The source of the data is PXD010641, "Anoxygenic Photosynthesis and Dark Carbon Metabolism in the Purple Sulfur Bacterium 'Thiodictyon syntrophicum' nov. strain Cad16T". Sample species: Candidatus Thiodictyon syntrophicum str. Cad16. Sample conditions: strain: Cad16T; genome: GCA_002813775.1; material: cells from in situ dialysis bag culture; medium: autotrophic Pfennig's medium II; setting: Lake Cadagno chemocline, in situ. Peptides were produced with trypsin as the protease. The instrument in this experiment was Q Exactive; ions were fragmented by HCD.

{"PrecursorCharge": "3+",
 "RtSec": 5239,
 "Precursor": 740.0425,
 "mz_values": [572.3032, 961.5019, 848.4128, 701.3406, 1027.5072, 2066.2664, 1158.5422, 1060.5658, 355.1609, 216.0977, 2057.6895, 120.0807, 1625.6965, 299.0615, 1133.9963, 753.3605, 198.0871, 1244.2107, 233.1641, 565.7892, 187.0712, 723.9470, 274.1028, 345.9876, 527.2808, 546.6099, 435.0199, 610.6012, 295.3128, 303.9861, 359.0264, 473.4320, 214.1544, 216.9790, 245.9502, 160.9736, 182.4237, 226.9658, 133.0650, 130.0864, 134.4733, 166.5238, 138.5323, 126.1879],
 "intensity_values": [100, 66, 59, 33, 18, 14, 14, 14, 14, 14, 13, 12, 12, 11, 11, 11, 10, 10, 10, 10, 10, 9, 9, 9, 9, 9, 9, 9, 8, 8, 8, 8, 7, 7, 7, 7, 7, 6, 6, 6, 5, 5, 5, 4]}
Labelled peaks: immonium F 120.0807, y1-NH3 130.0864, int. GE 187.0712, int. SQ-H2O 198.0871, a2 214.1544, int. SQ 216.0977, int. GES 274.1028, int. EPAG 355.1609, y6 572.3032, y7 701.3406, y8 848.4128, y9 961.5019, b10 1027.5072, y10 1060.5658, b11 1158.5422
Suggested sequence: QLVDGLGESQMVIFEPAGEAK (prob. 90%)
Molecular formula: C97H156N24O33S
Theoretical neutral mass: 2217.0987 Da
Mass error: +3.1 ppm
Intensity explained: 61%
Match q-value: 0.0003
Protein match: Thiol:disulfide interchange protein (THSYN_14465, A0A2K8U8W3)
Measured neutral mass: 2217.106 Da
Order not shown by the fragments: Q1-Q10, P16-K21